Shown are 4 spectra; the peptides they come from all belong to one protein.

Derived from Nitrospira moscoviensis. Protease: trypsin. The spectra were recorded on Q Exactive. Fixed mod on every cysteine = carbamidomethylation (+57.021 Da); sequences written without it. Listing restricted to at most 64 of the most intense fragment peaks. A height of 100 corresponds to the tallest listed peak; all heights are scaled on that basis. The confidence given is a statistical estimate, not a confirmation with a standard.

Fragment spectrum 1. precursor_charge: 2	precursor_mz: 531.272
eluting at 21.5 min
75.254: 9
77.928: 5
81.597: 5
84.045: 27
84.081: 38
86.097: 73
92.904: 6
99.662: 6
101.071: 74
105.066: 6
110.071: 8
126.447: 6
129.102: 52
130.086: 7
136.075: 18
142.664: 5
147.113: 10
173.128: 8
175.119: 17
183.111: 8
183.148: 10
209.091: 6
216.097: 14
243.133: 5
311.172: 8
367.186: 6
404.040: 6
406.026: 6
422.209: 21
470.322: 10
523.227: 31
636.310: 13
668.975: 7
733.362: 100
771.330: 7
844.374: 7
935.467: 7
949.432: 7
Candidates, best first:
- LSQPISCTR: 98%
Ion assignments:
75.254: 9 "none"
77.928: 5 "none"
81.597: 5 "none"
84.045: 27 "imm Q-NH3"
84.081: 38 "none"
86.097: 73 "imm L/I"
92.904: 6 "none"
99.662: 6 "none"
101.071: 74 "imm Q"
105.066: 6 "none"
110.071: 8 "none"
126.447: 6 "none"
129.102: 52 "none"
130.086: 7 "none"
136.075: 18 "none"
142.664: 5 "none"
147.113: 10 "none"
173.128: 8 "a2"
175.119: 17 "y1"
183.111: 8 "b2-H2O"
183.148: 10 "none"
209.091: 6 "none"
216.097: 14 "internal SQ"
243.133: 5 "none"
311.172: 8 "b3-H2O"
367.186: 6 "y6++"
404.040: 6 "none"
406.026: 6 "none"
422.209: 21 "y7-H2O++"
470.322: 10 "none"
523.227: 31 "y4"
636.310: 13 "y5"
668.975: 7 "none"
733.362: 100 "y6"
771.330: 7 "none"
844.374: 7 "none"
935.467: 7 "none"
949.432: 7 "none"

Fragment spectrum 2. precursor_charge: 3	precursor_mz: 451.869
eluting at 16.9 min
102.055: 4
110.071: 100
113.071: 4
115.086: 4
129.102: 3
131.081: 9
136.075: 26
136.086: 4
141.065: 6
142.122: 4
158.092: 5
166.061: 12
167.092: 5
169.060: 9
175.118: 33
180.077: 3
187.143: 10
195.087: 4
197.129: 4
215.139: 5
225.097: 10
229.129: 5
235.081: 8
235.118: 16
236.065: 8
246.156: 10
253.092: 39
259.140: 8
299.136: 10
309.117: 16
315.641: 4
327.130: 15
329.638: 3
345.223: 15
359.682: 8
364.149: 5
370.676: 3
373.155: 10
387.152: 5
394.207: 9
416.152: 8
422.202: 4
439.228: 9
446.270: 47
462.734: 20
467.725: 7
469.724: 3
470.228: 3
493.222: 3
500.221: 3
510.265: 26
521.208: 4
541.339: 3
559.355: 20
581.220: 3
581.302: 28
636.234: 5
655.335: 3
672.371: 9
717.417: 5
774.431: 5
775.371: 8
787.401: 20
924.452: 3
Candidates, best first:
- DHYYGHAAYTR: 99%
Ion assignments:
102.055: 4 "none"
110.071: 100 "imm H"
113.071: 4 "none"
115.086: 4 "none"
129.102: 3 "none"
131.081: 9 "none"
136.075: 26 "imm Y"
136.086: 4 "none"
141.065: 6 "none"
142.122: 4 "none"
158.092: 5 "y1-NH3"
166.061: 12 "none"
167.092: 5 "internal GH-CO"
169.060: 9 "none"
175.118: 33 "y1"
180.077: 3 "none"
187.143: 10 "none"
195.087: 4 "internal GH"
197.129: 4 "none"
215.139: 5 "none"
225.097: 10 "a2"
229.129: 5 "none"
235.081: 8 "b2-H2O"
235.118: 16 "none"
236.065: 8 "none"
246.156: 10 "none"
253.092: 39 "b2"
259.140: 8 "y2-NH3"
299.136: 10 "internal YY-CO"
309.117: 16 "none"
315.641: 4 "none"
327.130: 15 "internal YY"
329.638: 3 "none"
345.223: 15 "none"
359.682: 8 "y6++"
364.149: 5 "none"
370.676: 3 "none"
373.155: 10 "none"
387.152: 5 "b6++"
394.207: 9 "none"
416.152: 8 "b3"
422.202: 4 "y3-NH3"
439.228: 9 "y3"
446.270: 47 "none"
462.734: 20 "none"
467.725: 7 "none"
469.724: 3 "y8++"
470.228: 3 "y8++ isotope"
493.222: 3 "none"
500.221: 3 "none"
510.265: 26 "y4"
521.208: 4 "internal HYYG"
541.339: 3 "none"
559.355: 20 "none"
581.220: 3 "none"
581.302: 28 "y5"
636.234: 5 "b5"
655.335: 3 "none"
672.371: 9 "none"
717.417: 5 "none"
774.431: 5 "none"
775.371: 8 "none"
787.401: 20 "none"
924.452: 3 "none"
Probable second peptide in the scan: EGGTLTVAR, 2+, precursor 452.25. Ions: y2 246.156, y3 345.223, y4 446.270, y5 559.355, y7 717.417

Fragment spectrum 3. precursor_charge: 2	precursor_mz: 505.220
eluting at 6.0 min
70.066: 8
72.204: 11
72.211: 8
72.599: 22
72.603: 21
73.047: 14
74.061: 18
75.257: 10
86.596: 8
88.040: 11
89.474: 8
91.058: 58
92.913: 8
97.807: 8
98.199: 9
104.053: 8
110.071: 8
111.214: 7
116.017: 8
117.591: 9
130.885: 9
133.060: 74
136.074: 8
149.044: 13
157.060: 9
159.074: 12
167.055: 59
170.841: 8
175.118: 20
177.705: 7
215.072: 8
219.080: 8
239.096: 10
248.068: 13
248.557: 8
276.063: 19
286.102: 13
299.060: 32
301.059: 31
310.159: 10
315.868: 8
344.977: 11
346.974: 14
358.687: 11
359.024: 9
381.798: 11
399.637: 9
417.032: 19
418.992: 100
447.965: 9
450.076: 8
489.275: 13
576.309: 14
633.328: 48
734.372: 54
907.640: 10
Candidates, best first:
- DCTGSTNVR: 99%
Ion assignments:
70.066: 8 "none"
72.204: 11 "none"
72.211: 8 "none"
72.599: 22 "none"
72.603: 21 "none"
73.047: 14 "none"
74.061: 18 "imm T"
75.257: 10 "none"
86.596: 8 "none"
88.040: 11 "a1"
89.474: 8 "none"
91.058: 58 "none"
92.913: 8 "none"
97.807: 8 "none"
98.199: 9 "none"
104.053: 8 "none"
110.071: 8 "none"
111.214: 7 "none"
116.017: 8 "none"
117.591: 9 "none"
130.885: 9 "none"
133.060: 74 "none"
136.074: 8 "none"
149.044: 13 "none"
157.060: 9 "none"
159.074: 12 "none"
167.055: 59 "none"
170.841: 8 "none"
175.118: 20 "y1"
177.705: 7 "none"
215.072: 8 "none"
219.080: 8 "none"
239.096: 10 "none"
248.068: 13 "a2"
248.557: 8 "none"
276.063: 19 "b2"
286.102: 13 "none"
299.060: 32 "none"
301.059: 31 "none"
310.159: 10 "none"
315.868: 8 "none"
344.977: 11 "none"
346.974: 14 "none"
358.687: 11 "y7-H2O++"
359.024: 9 "none"
381.798: 11 "none"
399.637: 9 "none"
417.032: 19 "none"
418.992: 100 "none"
447.965: 9 "none"
450.076: 8 "none"
489.275: 13 "y4"
576.309: 14 "y5"
633.328: 48 "y6"
734.372: 54 "y7"
907.640: 10 "none"

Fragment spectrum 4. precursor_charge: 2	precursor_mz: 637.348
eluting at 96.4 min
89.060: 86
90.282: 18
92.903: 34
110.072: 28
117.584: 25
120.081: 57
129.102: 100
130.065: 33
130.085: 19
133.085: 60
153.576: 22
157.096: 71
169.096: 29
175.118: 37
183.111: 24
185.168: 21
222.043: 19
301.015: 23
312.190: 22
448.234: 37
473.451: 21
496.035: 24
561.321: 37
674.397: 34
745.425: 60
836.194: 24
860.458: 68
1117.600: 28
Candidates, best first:
- GVSGLDALLAAMR: 99%
Ion assignments:
89.060: 86 "none"
90.282: 18 "none"
92.903: 34 "none"
110.072: 28 "none"
117.584: 25 "none"
120.081: 57 "none"
129.102: 100 "a2"
130.065: 33 "none"
130.085: 19 "none"
133.085: 60 "none"
153.576: 22 "none"
157.096: 71 "b2"
169.096: 29 "none"
175.118: 37 "y1"
183.111: 24 "none"
185.168: 21 "none"
222.043: 19 "none"
301.015: 23 "none"
312.190: 22 "none"
448.234: 37 "y4"
473.451: 21 "none"
496.035: 24 "none"
561.321: 37 "y5"
674.397: 34 "y6"
745.425: 60 "y7"
836.194: 24 "none"
860.458: 68 "y8"
1117.600: 28 "y11"

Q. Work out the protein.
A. Uncharacterized protein (NITMOv2_4505, A0A0K2GJ28).

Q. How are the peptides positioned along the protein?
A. GVSGLDALLAAMR (87-99), LSQPISCTR (151-159), DCTGSTNVR (384-392), DHYYGHAAYTR (393-403).

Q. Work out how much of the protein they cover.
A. 42 out of 421 residues (10%).